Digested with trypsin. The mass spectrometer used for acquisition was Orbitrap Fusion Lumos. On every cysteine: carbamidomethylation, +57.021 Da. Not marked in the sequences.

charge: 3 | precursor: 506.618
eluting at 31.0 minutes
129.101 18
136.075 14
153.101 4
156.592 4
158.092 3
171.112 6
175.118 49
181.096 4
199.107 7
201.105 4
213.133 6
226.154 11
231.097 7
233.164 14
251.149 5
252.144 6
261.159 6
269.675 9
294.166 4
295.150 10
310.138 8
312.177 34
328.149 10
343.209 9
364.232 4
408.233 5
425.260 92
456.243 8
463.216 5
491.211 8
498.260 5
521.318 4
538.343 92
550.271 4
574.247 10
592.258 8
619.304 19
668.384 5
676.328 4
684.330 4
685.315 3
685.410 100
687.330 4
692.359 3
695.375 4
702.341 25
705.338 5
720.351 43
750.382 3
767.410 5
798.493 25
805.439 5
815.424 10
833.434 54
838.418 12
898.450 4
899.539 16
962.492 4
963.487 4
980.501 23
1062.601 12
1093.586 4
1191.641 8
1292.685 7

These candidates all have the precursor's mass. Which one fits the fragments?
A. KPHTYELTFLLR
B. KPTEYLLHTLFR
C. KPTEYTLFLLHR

C, namely KPTEYTLFLLHR.

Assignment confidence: 0.99
Explained peaks: 175.118 = y1, 312.177 = y2, 156.592 = y2^2, 425.260 = y3, 213.133 = y3^2, 538.343 = y4, 269.675 = y4^2, 685.410 = y5, 343.209 = y5^2, 798.493 = y6, 899.539 = y7, 1062.601 = y8, 1191.641 = y9, 1292.685 = y10, 695.375 = y11^2, 226.154 = b2, 456.243 = b4, 619.304 = b5, 720.351 = b6, 833.434 = b7, 980.501 = b8, 1093.586 = b9, 158.092 = y1-NH3, 294.166 = y2-H2O, 295.150 = y2-NH3, 408.233 = y3-NH3, 521.318 = y4-NH3, 261.159 = y4-NH3^2, 668.384 = y5-NH3, 702.341 = b6-H2O, 815.424 = b7-H2O, 962.492 = b8-H2O, 692.359 = a6, 805.439 = a7, 171.112 = int(PT-CO), 181.096 = int(PT-H2O), 199.107 = int(PT), 231.097 = int(TE), 251.149 = int(LH), 310.138 = int(PTE-H2O), 328.149 = int(PTE), 364.232 = int(LLH), 491.211 = int(PTEY), 592.258 = int(PTEYT), 705.338 = int(PTEYTL), 136.075 = Y immonium